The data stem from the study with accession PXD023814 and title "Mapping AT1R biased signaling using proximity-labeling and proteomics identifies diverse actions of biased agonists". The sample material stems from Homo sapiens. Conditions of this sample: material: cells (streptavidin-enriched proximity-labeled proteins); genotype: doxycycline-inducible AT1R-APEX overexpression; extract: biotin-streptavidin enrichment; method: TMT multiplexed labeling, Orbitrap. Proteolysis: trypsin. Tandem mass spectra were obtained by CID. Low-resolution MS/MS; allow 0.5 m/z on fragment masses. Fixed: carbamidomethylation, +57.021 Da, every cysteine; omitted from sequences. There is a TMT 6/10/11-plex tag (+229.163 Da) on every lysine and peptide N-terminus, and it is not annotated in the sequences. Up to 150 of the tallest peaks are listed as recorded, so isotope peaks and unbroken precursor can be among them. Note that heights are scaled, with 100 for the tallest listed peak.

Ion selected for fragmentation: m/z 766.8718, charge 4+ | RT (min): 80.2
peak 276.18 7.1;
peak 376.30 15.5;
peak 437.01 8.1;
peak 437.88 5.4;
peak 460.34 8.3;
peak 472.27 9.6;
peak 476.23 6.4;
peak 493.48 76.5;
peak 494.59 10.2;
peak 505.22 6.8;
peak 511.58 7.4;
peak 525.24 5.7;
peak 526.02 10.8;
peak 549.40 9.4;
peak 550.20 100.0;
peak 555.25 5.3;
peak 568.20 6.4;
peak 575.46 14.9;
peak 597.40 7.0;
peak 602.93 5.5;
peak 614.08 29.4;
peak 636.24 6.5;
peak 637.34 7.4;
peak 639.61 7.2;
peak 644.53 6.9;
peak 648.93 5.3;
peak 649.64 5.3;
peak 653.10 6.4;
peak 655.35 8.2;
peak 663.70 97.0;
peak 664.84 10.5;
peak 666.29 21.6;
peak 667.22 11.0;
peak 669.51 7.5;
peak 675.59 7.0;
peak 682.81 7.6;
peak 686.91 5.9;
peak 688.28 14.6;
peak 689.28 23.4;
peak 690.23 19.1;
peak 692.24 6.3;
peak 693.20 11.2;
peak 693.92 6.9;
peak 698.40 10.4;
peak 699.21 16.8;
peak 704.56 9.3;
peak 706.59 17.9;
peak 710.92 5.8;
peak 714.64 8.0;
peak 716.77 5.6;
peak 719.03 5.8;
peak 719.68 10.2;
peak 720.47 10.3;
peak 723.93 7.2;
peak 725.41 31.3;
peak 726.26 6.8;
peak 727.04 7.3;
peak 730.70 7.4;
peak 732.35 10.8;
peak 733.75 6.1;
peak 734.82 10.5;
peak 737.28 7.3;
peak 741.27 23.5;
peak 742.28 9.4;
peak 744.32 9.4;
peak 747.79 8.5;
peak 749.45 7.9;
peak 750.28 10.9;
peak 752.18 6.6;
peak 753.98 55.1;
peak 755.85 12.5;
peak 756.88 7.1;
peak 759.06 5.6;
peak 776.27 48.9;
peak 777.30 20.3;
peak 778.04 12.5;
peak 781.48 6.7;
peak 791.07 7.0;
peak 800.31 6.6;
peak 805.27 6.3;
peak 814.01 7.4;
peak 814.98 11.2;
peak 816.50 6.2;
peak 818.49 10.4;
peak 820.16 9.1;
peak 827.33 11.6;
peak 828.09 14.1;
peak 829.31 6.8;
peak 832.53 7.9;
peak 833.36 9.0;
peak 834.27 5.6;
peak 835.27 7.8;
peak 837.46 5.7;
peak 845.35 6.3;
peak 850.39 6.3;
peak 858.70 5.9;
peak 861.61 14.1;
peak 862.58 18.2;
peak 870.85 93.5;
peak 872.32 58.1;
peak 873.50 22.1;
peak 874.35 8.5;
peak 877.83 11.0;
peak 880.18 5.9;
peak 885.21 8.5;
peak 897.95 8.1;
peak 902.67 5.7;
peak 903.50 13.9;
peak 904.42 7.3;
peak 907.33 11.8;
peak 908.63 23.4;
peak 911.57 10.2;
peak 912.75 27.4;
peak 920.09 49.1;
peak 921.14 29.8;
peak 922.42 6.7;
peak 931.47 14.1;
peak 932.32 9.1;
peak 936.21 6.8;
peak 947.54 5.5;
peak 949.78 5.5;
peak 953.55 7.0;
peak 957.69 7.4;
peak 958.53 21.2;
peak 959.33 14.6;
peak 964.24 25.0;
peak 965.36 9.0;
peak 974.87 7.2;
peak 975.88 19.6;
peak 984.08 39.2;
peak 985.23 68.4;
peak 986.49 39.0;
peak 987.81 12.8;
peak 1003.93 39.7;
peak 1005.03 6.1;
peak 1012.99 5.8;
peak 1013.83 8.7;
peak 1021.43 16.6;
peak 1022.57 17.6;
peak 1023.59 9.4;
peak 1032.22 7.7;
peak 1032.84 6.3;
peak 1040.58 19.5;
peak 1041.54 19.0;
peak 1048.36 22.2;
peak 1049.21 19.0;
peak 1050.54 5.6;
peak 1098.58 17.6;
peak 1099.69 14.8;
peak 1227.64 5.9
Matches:
#1 IEPGDMLLQVNDVNFENMSNDDAVR 99%
Calculated mass: 3063.4480 Da | Bonds covered: 13 of 24 | Neutral mass: 3063.458 Da
What each peak is:
mz,ion
870.85,y15^2
872.32,b6
920.09,y16^2
776.27,y7
984.08,y17^2
741.27,b5
689.28,y6
873.50,b6 13C
777.30,y7 13C
1040.58,y18^2
1022.57,b16^2
1098.58,b8
1021.43,y9
1099.69,b8 13C
755.85,y13^2
778.04,b12^2
907.33,y8
827.33,b13^2
818.49,b13-H2O^2
472.27,b2
742.28,b5 13C